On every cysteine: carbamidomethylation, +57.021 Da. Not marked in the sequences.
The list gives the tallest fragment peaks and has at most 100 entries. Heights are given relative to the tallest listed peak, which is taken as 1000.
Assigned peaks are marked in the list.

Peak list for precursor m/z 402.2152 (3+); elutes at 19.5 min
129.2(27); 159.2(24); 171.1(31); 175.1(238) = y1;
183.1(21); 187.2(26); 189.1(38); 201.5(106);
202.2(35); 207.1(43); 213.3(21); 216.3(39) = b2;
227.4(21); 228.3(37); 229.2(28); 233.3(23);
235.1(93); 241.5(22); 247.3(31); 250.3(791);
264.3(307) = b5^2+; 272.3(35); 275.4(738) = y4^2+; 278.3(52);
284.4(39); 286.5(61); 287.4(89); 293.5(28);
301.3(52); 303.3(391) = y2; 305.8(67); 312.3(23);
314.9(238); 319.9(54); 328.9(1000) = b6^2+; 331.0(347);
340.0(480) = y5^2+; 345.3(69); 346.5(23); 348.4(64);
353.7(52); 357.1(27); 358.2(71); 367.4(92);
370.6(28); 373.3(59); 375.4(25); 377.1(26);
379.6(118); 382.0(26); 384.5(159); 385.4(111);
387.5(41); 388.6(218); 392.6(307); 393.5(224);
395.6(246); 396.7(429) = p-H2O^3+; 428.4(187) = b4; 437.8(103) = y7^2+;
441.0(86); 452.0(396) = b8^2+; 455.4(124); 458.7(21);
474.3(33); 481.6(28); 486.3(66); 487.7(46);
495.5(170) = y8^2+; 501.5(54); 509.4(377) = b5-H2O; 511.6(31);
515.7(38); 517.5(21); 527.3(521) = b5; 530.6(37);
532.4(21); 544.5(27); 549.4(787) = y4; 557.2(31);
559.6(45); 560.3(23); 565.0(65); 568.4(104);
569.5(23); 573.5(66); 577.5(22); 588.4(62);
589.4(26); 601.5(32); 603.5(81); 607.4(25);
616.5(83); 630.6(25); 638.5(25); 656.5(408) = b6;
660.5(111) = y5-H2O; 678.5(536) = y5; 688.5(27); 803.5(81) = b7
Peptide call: SKDPVEFVQR (0.99)
Mods: none; Elemental formula: C53H85N15O17; Theoretical neutral mass: 1203.6248 Da; Precursor error: -0.8 ppm; Precursor neutral mass: 1203.624 Da; Residues the ladder does not order: S1-K2

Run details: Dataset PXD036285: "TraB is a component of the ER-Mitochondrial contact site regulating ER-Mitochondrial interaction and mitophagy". Sample from Arabidopsis thaliana. The sample: material: cell suspension culture; strain: PSB-D. Digest: trypsin. Spectra from LTQ Orbitrap Velos. MS2 resolution: low (0.5 m/z tolerance).